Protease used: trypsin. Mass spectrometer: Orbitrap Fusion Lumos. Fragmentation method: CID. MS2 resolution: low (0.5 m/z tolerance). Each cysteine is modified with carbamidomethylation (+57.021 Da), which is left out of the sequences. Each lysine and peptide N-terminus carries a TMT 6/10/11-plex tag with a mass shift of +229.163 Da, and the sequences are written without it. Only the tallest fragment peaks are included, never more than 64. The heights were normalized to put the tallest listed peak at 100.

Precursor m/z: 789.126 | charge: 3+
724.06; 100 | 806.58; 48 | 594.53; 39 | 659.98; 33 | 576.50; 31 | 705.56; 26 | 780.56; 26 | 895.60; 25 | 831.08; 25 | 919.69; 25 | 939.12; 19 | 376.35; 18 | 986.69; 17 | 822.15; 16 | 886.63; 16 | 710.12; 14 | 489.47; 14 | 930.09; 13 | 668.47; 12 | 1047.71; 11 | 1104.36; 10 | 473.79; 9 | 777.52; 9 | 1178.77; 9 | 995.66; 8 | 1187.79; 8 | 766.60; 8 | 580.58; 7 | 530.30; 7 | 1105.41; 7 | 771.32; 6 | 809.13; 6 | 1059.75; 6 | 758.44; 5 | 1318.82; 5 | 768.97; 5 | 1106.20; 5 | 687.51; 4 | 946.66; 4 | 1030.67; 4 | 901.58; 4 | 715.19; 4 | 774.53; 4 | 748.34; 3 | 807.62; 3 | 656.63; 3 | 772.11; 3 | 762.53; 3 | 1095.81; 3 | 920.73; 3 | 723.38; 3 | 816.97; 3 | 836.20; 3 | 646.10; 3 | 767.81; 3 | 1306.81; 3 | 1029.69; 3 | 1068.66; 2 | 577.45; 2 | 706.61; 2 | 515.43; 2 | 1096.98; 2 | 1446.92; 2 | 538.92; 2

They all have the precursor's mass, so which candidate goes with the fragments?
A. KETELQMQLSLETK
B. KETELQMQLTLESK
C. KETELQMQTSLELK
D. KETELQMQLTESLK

Candidate D.

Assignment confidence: 0.99
Fragment matches:
376.35,y1
473.79,b4++
489.47,y2
515.43,y7-H2O++
576.50,y3
577.45,y3 isotope
594.53,b6++
659.98,b7++
687.51,y4-H2O
705.56,y4
706.61,y4 isotope
724.06,b8++
780.56,b9++
806.58,y5
807.62,y5 isotope
822.15,b10-H2O++
831.08,b10++
886.63,b11-H2O++
895.60,b11++
901.58,y6-H2O
919.69,y6
920.73,y6 isotope
930.09,b12-H2O++
939.12,b12++
946.66,b4
986.69,b13-H2O++
995.66,b13++
1029.69,y7-H2O
1030.67,y7-NH3
1047.71,y7
1059.75,b5
1178.77,y8
1187.79,b6
1306.81,y9
1318.82,b7
1446.92,b8